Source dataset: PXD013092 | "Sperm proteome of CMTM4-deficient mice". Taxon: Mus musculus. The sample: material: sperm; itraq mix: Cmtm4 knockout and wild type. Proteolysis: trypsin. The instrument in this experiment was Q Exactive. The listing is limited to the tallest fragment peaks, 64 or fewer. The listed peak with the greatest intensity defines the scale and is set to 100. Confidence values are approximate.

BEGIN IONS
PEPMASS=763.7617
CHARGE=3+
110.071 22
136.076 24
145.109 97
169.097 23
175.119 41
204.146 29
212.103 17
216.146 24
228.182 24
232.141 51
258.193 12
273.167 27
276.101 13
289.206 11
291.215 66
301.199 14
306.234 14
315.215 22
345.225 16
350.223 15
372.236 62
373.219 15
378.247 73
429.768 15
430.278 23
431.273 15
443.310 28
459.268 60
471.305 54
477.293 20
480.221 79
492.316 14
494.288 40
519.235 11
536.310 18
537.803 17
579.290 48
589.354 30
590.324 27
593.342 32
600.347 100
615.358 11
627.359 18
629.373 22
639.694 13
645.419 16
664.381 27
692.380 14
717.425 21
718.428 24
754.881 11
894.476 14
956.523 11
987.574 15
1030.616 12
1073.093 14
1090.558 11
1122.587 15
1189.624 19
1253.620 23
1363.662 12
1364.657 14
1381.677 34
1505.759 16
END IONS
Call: (+144.10)-IDK(+144.10)VNEIVETNRPDSK(+144.10)
Conf.: 99%
Mods: an iTRAQ 4-plex tag on the N-terminus, an iTRAQ 4-plex tag on K3 and an iTRAQ 4-plex tag on K16
Formula: C90[13C]9H169N26[15N]3O32
Calculated monoisotopic mass: 2288.2701 Da
Precursor error: -3.0 ppm
Intensity explained: 26%
Species: Mus musculus
Measured neutral mass: 2288.263 Da
What each peak is:
  145.109 cleaved tag
  258.193 b1
  291.215 y1
  345.225 a2
  373.219 b2
  378.247 y2
  429.768 b5²⁺
  494.288 b6²⁺
  590.324 y4
  639.694 y14³⁺
  645.419 b3
  956.523 b14²⁺
  987.574 b6
  1090.558 y8
  1189.624 y9